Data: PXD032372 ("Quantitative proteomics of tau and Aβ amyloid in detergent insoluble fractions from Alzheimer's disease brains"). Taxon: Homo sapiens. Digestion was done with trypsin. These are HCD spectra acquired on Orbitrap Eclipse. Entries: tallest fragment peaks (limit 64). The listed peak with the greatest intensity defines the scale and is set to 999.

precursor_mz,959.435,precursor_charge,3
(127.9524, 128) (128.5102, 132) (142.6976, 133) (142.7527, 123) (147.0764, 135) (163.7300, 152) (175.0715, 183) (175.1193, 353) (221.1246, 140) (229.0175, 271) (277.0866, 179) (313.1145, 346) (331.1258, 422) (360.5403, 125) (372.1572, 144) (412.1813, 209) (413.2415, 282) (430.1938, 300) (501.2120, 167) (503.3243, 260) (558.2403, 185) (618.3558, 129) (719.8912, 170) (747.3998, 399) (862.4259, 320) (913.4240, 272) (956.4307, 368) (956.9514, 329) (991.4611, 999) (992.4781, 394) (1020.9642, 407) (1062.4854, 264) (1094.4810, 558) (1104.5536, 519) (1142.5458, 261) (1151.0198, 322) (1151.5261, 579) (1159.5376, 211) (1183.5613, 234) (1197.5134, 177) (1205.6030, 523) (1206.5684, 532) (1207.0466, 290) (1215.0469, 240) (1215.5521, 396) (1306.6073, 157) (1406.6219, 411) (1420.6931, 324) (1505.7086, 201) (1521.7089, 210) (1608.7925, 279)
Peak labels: 147.0764 = a2, 175.0715 = b2, 175.1193 = y1, 277.0866 = internal M[Oxidation]E, 331.1258 = b4-H2O, 430.1938 = b5-H2O, 503.3243 = y4, 618.3558 = y5, 747.3998 = y6, 862.4259 = y7, 956.4307 = y17^2, 991.4611 = y8, 1020.9642 = y18^2, 1062.4854 = y19-CH4SO^2, 1094.4810 = y19^2, 1104.5536 = y9, 1151.0198 = y20^2, 1151.5261 = y20^2 isotope, 1205.6030 = y10, 1215.0469 = y21^2, 1215.5521 = y21^2 isotope, 1420.6931 = y12, 1608.7925 = y14
ID: SSSSVQLM[Oxidation]ESSESTNTTIEDEDTKVR (99%)
PTMs: oxidation on M8
Calculated monoisotopic mass: 2875.2877 Da
Intensity explained: 57%
Backbone bonds with an ion: 16 of 25
Protein: Isoform B of Calcium/calmodulin-dependent protein kinase type II subunit alpha (CAMK2A, Q9UQM7-2)
Location: 332-357
Protein's organism: Homo sapiens
Observed mass: 2875.283 Da
Residues the ladder does not order: S3-V5, S10-E12, S13-T14, N15-T16, T23-V25